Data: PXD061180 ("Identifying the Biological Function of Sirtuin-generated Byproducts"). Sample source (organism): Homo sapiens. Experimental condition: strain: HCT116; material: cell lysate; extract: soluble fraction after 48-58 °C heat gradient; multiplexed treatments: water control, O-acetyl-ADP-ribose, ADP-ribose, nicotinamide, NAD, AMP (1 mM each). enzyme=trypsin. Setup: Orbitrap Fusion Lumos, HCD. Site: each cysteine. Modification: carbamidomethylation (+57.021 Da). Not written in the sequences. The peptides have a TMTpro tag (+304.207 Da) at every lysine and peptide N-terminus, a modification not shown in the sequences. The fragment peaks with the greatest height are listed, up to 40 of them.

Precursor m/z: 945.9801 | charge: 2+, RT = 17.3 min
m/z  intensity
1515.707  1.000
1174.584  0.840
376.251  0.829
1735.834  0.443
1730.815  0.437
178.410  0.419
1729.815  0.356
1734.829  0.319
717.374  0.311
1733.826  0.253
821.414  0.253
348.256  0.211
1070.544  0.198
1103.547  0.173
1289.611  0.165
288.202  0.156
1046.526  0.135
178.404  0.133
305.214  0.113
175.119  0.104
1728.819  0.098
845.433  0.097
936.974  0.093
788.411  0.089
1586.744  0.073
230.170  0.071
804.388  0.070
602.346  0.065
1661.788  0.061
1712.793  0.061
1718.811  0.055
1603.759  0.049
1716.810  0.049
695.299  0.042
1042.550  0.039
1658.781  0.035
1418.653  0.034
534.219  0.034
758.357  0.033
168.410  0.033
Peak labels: y1 +R at 175.12, y2 +I at 288.20, y7 at 821.41, y9 +PQ at 1046.53, y10 +G at 1103.55, y11 +A at 1174.58, y12 +D at 1289.61, y13 +E at 1418.65, y14 +P at 1515.71, y14^2+ at 758.36, b1 +A at 376.25, b3 +PE at 602.35, b4 +D at 717.37, b5 +A at 788.41, b6 +G at 845.43, b8 +PQ at 1070.54, b13 at 1603.76, y7-NH3 at 804.39, a1 at 348.26, a8 at 1042.55, p-H2O^2+ at 936.97, int(PGSYE) at 534.22, intact tag at 305.21
Candidate: APEDAGPQPGSYEIR [confident, 99%]
Formula: C76[13C]7H128N20[15N]2O28
Calculated mass: 1889.9444 Da
Error: +0.7 ppm
Bonds covered: 9 of 14
Observed mass: 1889.946 Da
Stretches of unproven order: P7-Q8, P9-E13